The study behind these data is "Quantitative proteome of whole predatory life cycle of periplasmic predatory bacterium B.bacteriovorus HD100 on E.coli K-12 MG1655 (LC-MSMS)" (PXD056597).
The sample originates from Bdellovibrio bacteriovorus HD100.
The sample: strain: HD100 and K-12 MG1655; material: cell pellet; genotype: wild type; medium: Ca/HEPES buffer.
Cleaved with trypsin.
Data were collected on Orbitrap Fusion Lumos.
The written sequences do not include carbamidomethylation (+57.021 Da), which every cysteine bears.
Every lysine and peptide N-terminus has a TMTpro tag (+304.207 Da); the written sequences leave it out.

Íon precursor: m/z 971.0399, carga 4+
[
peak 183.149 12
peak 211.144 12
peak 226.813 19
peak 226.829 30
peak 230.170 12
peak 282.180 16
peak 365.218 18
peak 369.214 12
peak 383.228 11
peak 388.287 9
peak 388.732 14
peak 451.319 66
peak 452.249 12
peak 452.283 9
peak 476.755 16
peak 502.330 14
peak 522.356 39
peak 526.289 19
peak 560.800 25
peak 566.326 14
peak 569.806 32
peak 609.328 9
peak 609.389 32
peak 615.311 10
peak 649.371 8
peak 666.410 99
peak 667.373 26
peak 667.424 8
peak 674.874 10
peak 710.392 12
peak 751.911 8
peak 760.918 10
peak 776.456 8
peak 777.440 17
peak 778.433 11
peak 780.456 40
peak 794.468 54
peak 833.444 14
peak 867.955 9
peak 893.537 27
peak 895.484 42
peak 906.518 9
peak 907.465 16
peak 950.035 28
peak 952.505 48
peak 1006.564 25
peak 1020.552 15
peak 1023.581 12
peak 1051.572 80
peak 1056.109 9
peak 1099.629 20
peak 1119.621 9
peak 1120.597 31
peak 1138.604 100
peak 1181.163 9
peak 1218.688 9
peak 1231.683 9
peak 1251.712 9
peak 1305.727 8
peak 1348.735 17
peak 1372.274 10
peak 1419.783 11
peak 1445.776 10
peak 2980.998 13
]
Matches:
1. FNTIDGVSPIATYSVLSKEEEVVQGSAK (prob. 0.99)
PTMs: only the fixed ones
Theoretical neutral mass: 3880.1291 Da
Precursor mass error: +0.3 ppm
Intensity explained: 69%
Bonds covered: 22 of 27
Protein: Uncharacterized protein (Bd2683, Q6MJT5)
Location: 383-410
Organism: Bdellovibrio bacteriovorus
Measured neutral mass: 3880.130 Da
Identified fragments:
[
peak 183.149 12 = internal-PI-CO
peak 211.144 12 = internal-PI
peak 226.813 19 = ?
peak 226.829 30 = ?
peak 230.170 12 = ?
peak 282.180 16 = internal-PIA
peak 365.218 18 = ?
peak 369.214 12 = internal-SPIA
peak 383.228 11 = internal-PIAT
peak 388.287 9 = ?
peak 388.732 14 = y5-H2O²⁺
peak 451.319 66 = y1
peak 452.249 12 = ?
peak 452.283 9 = b1
peak 476.755 16 = ?
peak 502.330 14 = ?
peak 522.356 39 = y2
peak 526.289 19 = ?
peak 560.800 25 = ?
peak 566.326 14 = b2
peak 569.806 32 = ?
peak 609.328 9 = ?
peak 609.389 32 = y3
peak 615.311 10 = ?
peak 649.371 8 = ?
peak 666.410 99 = y4
peak 667.373 26 = b3
peak 667.424 8 = ?
peak 674.874 10 = ?
peak 710.392 12 = ?
peak 751.911 8 = ?
peak 760.918 10 = ?
peak 776.456 8 = y5-H2O
peak 777.440 17 = y5-NH3
peak 778.433 11 = ?
peak 780.456 40 = b4
peak 794.468 54 = y5
peak 833.444 14 = ?
peak 867.955 9 = ?
peak 893.537 27 = y6
peak 895.484 42 = b5
peak 906.518 9 = y11²⁺
peak 907.465 16 = ?
peak 950.035 28 = y12²⁺
peak 952.505 48 = b6
peak 1006.564 25 = ?
peak 1020.552 15 = ?
peak 1023.581 12 = a7
peak 1051.572 80 = b7
peak 1056.109 9 = y14²⁺
peak 1099.629 20 = y15²⁺
peak 1119.621 9 = ?
peak 1120.597 31 = b8-H2O
peak 1138.604 100 = b8
peak 1181.163 9 = y16²⁺
peak 1218.688 9 = ?
peak 1231.683 9 = y17²⁺
peak 1251.712 9 = b18²⁺
peak 1305.727 8 = ?
peak 1348.735 17 = b10
peak 1372.274 10 = y20²⁺
peak 1419.783 11 = b11
peak 1445.776 10 = ?
peak 2980.998 13 = ?
]